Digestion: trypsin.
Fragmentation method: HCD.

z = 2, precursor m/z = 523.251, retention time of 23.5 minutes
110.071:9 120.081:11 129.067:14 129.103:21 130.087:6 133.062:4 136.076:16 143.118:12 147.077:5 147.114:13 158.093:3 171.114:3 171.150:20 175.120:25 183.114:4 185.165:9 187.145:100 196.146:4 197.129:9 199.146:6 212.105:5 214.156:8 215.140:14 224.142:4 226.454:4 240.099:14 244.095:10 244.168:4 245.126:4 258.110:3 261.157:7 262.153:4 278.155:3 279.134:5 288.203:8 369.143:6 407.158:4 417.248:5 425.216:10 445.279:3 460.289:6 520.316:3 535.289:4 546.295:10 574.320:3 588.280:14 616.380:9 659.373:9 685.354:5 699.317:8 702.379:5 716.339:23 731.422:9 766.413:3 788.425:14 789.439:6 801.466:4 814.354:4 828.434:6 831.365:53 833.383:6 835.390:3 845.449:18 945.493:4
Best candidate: TLDQYYSR
Confidence: 0.99
Modified residues: none | Elemental formula: C46H68N12O16 | Theoretical neutral mass: 1044.4876 Da | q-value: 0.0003 | Observed mass: 1044.487 Da
Explained peaks:
ion	m/z
immonium Y	136.076
y1-NH3	158.093
y1	175.120
a2	187.145
b2-H2O	197.129
b2	215.140
internal DQ	244.095
y2-NH3	245.126
y2	262.153
internal DQY	407.158
y3	425.216
y4	588.280
y5-NH3	699.317
y5	716.339
y6	831.365